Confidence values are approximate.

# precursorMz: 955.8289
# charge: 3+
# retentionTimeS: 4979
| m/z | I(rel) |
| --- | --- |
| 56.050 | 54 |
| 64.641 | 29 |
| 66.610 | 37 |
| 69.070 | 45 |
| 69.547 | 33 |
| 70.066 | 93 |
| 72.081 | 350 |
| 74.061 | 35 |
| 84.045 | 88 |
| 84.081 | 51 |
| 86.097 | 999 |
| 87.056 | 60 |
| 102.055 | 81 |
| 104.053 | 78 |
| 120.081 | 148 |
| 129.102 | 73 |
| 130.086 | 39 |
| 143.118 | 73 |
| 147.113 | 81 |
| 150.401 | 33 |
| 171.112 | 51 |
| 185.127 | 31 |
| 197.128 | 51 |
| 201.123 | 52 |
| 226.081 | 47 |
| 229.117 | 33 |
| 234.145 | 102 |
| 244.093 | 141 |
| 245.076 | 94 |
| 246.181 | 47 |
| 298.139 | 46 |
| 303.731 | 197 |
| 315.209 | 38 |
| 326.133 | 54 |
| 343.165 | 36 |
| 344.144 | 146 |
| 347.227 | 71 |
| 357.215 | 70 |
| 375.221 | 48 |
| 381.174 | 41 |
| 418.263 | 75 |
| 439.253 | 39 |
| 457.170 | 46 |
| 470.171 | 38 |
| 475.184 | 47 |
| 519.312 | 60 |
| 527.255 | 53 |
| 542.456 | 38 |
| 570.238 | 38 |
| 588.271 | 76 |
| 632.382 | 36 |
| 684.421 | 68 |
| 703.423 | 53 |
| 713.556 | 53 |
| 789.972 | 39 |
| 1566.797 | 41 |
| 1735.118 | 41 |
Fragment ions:
72.08 Imm-V
74.06 y1^2
84.05 Imm-E-H2O
84.08 Imm-K-NH3
86.10 Imm-L/I
87.06 Imm-N
102.06 a1
104.05 Imm-M
120.08 Imm-F
129.10 y1-H2O
130.09 y1-NH3
143.12 int IG-CO
147.11 y1
171.11 int IG
185.13 int IA
201.12 y4-NH3^2
226.08 int NE-H2O
234.15 y2
244.09 int NE
245.08 b2
326.13 b3-H2O
344.14 b3
347.23 y3
357.22 int AALT
418.26 y4
457.17 b4-H2O
475.18 b4
519.31 y5
588.27 b5
Sequence: EDVMLTGGSEATVNEIGIAGFAALTALSK
Match probability: 90%
Other contenders: none close
Modified residues: none | Monoisotopic mass: 2864.4477 Da | Explained intensity: 70% | Backbone bonds with an ion: 9 of 28 | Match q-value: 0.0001 | Observed mass: 2864.465 Da | Residues the ladder does not order: E1-D2, T6-L24

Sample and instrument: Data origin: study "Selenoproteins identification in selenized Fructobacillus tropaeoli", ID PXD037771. The material is from Fructobacillus tropaeoli. The sample: strain: CRL 2034; material: cell-free extract; medium: MRSf; time: 24 h growth; extract: size-exclusion chromatography selenium peak fraction, trypsin digest. Digest: trypsin. The fragmentation method was HCD, and the measurements were made on Q Exactive HF.